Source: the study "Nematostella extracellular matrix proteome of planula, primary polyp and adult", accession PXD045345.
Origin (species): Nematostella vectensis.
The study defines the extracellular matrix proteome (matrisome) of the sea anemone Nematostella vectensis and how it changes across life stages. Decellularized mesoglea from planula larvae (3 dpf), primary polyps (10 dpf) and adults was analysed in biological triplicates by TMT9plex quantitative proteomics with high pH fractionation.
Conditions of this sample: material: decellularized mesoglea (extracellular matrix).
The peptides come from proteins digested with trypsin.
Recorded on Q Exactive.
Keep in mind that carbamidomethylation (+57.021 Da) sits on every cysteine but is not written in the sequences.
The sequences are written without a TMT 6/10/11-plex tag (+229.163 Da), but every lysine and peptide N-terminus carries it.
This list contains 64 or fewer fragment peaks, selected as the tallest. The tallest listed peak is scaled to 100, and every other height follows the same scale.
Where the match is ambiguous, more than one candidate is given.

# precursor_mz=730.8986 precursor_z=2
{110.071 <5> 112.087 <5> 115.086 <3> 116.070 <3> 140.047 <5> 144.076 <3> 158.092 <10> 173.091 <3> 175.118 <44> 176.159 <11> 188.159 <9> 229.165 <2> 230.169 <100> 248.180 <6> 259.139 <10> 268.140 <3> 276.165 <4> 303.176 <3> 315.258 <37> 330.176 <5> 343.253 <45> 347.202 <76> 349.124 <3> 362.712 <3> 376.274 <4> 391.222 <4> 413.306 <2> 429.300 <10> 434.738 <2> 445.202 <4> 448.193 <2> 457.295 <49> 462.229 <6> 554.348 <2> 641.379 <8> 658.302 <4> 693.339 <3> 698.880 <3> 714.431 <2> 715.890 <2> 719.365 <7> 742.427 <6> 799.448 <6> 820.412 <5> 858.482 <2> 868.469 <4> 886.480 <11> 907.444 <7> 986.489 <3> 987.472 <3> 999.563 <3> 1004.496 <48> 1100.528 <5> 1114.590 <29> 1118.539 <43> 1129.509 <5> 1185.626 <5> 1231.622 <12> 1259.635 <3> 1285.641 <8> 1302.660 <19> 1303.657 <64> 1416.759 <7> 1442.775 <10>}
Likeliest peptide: INPSTGSLDATR
How sure: firm, 99%
Molecular formula: C58[13C]4H106N17[15N]O22
Theoretical neutral mass: 1459.7834 Da
Precursor mass error: -0.5 ppm
Explained intensity: 74%
Backbone bonds with an ion: 11 of 11
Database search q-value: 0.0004
Residues whose order the peaks leave open: none
Peak annotations: {"112.087": "immonium R-NH3", "158.092": "y1-NH3", "173.091": "internal-AT", "175.118": "y1", "230.169": "tag ion", "259.139": "y2-NH3", "276.165": "y2", "315.258": "a1", "330.176": "y3-NH3", "343.253": "b1", "347.202": "y3", "429.300": "a2", "445.202": "y4-NH3", "457.295": "b2", "462.229": "y4", "554.348": "b3", "641.379": "b4", "714.431": "a5", "719.365": "y7", "742.427": "b5", "799.448": "b6", "820.412": "y8", "858.482": "a7", "868.469": "b7-H2O", "886.480": "b7", "907.444": "y9", "986.489": "y10-H2O", "987.472": "y10-NH3", "999.563": "b8", "1004.496": "y10", "1100.528": "y11-H2O", "1114.590": "b9", "1118.539": "y11", "1185.626": "b10"}